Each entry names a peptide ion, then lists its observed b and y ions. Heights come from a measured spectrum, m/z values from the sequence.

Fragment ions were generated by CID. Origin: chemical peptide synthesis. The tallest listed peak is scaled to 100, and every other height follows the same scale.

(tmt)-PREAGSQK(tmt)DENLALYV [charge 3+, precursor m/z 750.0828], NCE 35
281.150	4	y2+
647.366	6	y9++
656.891	100	b8++
692.398	3	y6+
711.396	64	y10++
714.404	23	b9++
778.925	4	b10++
827.457	2	b6+
835.947	8	b11++
892.489	13	b12++
928.007	51	b13++
984.549	61	b14++
1066.081	5	b15++

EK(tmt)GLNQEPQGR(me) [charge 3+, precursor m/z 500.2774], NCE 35
189.135	13	y1+
236.137	12	y4++
244.158	2	b2++
246.156	6	y2+
272.668	2	b3++
300.659	2	y5++
329.210	5	b4++
364.688	9	y6++
374.215	5	y3+
386.232	10	b5++
421.709	24	y7++
450.261	16	b6++
471.267	100	y4+
478.251	10	y8++
487.308	22	b2+
506.762	13	y9++
514.782	21	b7++
544.329	9	b3+
563.309	2	b8++
600.310	24	y5+
627.338	9	b9++
655.849	9	b10++
657.413	16	b4+
685.391	7	y10++
728.369	14	y6+
771.456	6	b5+
842.411	7	y7+
1012.517	1	y9+
1028.557	2	b7+

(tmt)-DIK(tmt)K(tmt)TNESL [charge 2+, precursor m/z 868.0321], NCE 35
345.197	8	b1+
458.281	2	b2+
586.902	22	b4++
637.426	8	b5++
639.395	14	y7++
694.447	35	b6++
695.937	100	y8++
758.969	88	b7++
802.485	34	b8++
815.539	8	b3+
920.525	8	y6+
1172.797	2	b4+
1277.783	7	y7+
1390.867	9	y8+

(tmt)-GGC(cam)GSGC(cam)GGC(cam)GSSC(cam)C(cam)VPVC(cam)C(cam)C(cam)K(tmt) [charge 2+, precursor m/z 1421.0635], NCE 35
504.244	3	b3+
536.306	5	y2+
561.265	2	b4+
648.297	2	b5+
696.337	7	y3+
705.319	1	b6+
823.345	1	y11++
856.368	21	y4+
865.349	4	b7+
922.371	2	b8+
931.871	1	y13++
955.436	5	y5+
979.392	3	b9+
1052.489	100	y6+
1068.908	2	y16++
1097.419	2	y17++
1139.423	6	b10+
1151.557	10	y7+
1169.445	3	y19++
1196.444	7	b11+
1249.461	2	y20++
1277.971	2	y21++
1283.476	9	b12+
1311.588	8	y8+
1370.509	25	b13+
1471.619	6	y9+
1530.539	6	b14+
1558.651	6	y10+
1645.683	3	y11+
1690.570	18	b15+
1702.704	5	y12+
1789.638	47	b16+
1862.735	1	y13+
1886.691	1	b17+
1919.756	1	y14+
1976.778	3	y15+
1985.759	12	b18+

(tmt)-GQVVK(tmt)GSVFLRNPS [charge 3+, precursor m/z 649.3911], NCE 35
203.103	6	y2+
287.192	6	b1+
317.146	2	y3+
415.250	18	b2+
473.247	10	y4+
485.826	26	b5++
514.319	36	b3+
557.853	52	b7++
586.331	10	y5+
607.387	72	b8++
613.387	20	b4+
667.393	26	y10++
680.921	100	b9++
716.927	36	y11++
733.399	20	y6+
737.463	40	b10++
766.462	26	y12++
815.514	30	b11++
830.491	8	y13++
832.468	10	y7+
872.535	10	b12++
919.500	6	y8+
970.645	2	b5+
976.521	22	y9+
1333.779	2	y10+

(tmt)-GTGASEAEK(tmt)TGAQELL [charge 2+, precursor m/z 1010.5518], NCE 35
388.239	1	b2+
445.261	3	b3+
516.298	4	b4+
603.330	3	b5+
645.359	8	b9++
695.883	7	b10++
724.393	7	b11++
732.373	11	b6+
759.912	17	b12++
803.410	5	b7+
823.941	34	b13++
867.460	2	y15++
888.462	100	b14++
932.452	18	b8+
945.004	74	b15++
1088.651	8	y8+
1217.694	4	y9+
1288.731	7	y10+
1289.710	10	b9+
1390.758	2	b10+
1417.774	1	y11+
1504.806	2	y12+
1518.816	2	b12+
1632.864	2	y14+
1733.912	1	y15+

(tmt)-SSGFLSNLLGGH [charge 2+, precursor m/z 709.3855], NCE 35
213.098	8	y2+
270.120	46	y3+
317.202	4	b1+
349.185	3	y7++
383.204	29	y4+
404.234	4	b2+
405.727	2	y8++
461.256	7	b3+
479.261	4	y9++
496.288	14	y5+
551.288	4	y11++
608.324	35	b4+
610.331	16	y6+
697.363	22	y7+
721.408	23	b5+
808.440	12	b6+
810.447	7	y8+
922.483	43	b7+
957.515	2	y9+
1014.537	7	y10+
1035.567	65	b8+
1101.569	4	y11+
1148.651	100	b9+
1205.673	44	b10+
1262.694	87	b11+

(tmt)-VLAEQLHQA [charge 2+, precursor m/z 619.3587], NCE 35
218.114	2	y2+
329.239	3	b1+
355.172	10	y3+
442.323	4	b2+
468.257	2	y4+
510.806	54	b7++
513.360	4	b3+
574.835	100	b8++
596.315	2	y5+
642.402	8	b4+
770.461	19	b5+
796.395	1	y7+
883.545	50	b6+
909.479	3	y8+
1020.604	11	b7+

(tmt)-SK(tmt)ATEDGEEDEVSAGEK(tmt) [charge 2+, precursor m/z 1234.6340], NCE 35
376.276	6	y1+
505.318	2	y2+
562.340	11	y3+
633.377	6	y4+
674.460	6	b2+
703.364	1	b9++
720.409	15	y5+
745.497	4	b3+
760.878	2	b10++
819.477	10	y6+
825.399	1	b11++
846.545	4	b4+
874.933	1	b12++
918.449	1	b13++
948.520	36	y7+
975.588	12	b5+
1047.000	4	b16++
1063.547	8	y8+
1076.536	5	y16++
1090.615	100	b6+
1147.636	7	b7+
1192.589	8	y9+
1276.678	7	b8+
1321.632	1	y10+
1378.654	86	y11+
1405.721	7	b9+
1493.680	9	y12+
1520.748	31	b10+
1622.723	3	y13+
1649.791	7	b11+
1723.771	3	y14+
1748.859	10	b12+
1794.808	4	y15+
1835.891	1	b13+
1906.928	3	b14+
1963.950	1	b15+

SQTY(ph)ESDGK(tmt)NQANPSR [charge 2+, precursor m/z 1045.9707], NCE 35
317.146	1	b3+
359.204	13	y3+
473.247	9	y4+
544.284	8	y5+
560.175	4	b4+
600.836	100	y9++
658.349	10	y10++
672.342	8	y6+
689.218	8	b5+
766.387	2	y12++
774.332	1	b11++
776.250	3	b6+
786.385	11	y7+
809.851	2	b12++
887.902	4	y13++
891.277	31	b7+
915.399	2	b14++
938.425	13	y14++
948.298	7	b8+
958.915	12	b15++
1002.455	8	y15++
1143.643	3	y8+
1200.665	77	y9+
1305.556	4	b9+
1315.692	5	y10+
1402.724	3	y11+
1419.599	3	b10+
1547.658	1	b11+
1618.695	2	b12+
1732.738	4	b13+
1916.823	2	b15+

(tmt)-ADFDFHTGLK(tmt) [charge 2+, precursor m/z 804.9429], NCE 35
301.207	6	b1+
376.276	31	y1+
392.748	1	y5++
416.234	41	b2+
466.282	1	y6++
489.360	9	y2+
546.381	24	y3+
560.767	1	b8++
563.303	7	b3+
597.329	2	y8++
617.309	3	b9++
647.429	34	y4+
654.843	1	y9++
678.330	100	b4+
784.488	24	y5+
825.398	15	b5+
931.556	74	y6+
962.457	19	b6+
1046.583	11	y7+
1063.505	8	b7+
1120.526	7	b8+
1193.652	27	y8+
1233.610	14	b9+
1308.679	5	y9+